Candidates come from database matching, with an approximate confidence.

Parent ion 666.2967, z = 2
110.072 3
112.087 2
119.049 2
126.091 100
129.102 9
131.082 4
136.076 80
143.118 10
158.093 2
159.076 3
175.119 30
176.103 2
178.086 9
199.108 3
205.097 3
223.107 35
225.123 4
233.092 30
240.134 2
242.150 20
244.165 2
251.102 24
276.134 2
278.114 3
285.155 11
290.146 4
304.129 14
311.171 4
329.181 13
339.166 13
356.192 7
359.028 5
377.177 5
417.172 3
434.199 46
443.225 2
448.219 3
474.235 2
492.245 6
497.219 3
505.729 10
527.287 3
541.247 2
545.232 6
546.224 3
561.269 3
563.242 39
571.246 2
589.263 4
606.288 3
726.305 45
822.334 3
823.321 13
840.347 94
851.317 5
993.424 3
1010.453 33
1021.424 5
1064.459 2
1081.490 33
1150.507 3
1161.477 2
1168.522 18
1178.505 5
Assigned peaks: 175.12 (y1), 290.15 (y2), 377.18 (y3), 434.20 (y4), 563.24 (y5), 726.31 (y6), 840.35 (y7), 1010.45 (y8), 505.73 (y8²⁺), 1081.49 (y9), 541.25 (y9²⁺), 1168.52 (y10), 251.10 (b2), 492.25 (b4), 606.29 (b5), 158.09 (y1-NH3), 417.17 (y4-NH3), 545.23 (y5-H2O), 822.33 (y7-H2O), 823.32 (y7-NH3), 993.42 (y8-NH3), 497.22 (y8-NH3²⁺), 1064.46 (y9-NH3), 1150.51 (y10-H2O), 233.09 (b2-H2O), 304.13 (b3-H2O), 474.24 (b4-H2O), 589.26 (b5-NH3), 223.11 (a2), 131.08 (SA-CO internal), 159.08 (SA internal), 242.15 (AK(ac) internal), 278.11 (NY internal), 285.16 (K(ac)N internal), 311.17 (SAK(ac)-H2O internal), 329.18 (SAK(ac) internal), 356.19 (AK(ac)N internal), 443.23 (SAK(ac)N internal), 448.22 (K(ac)NY internal), 112.09 (immonium R-NH3), 126.09 (immonium K(ac)-NH3), 136.08 (immonium Y), 143.12 (immonium K(ac))
Best candidate: YSAK(ac)NYEGSDR
P(correct): 0.99
Modified residues: acetylation on K4 | Chemical formula: C56H82N16O22 | Monoisotopic mass: 1330.5790 Da | Precursor error: -0.1 ppm | Explained intensity: 90% | Bond coverage: 10 of 10 | From protein: Luciferase-like domain-containing protein (SCO1453, Q9L106) | Location: 245-255 | Taxon: Streptomyces coelicolor

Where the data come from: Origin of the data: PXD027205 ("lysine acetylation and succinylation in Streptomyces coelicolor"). Taxon: Streptomyces coelicolor. Conditions of this sample: strain: M145; material: mycelium cells; medium: TSB with 50 mM glucose; time: log phase, 2 days. The proteins were cleaved with trypsin. The spectra come from Q Exactive HF-X, and fragmentation was by HCD.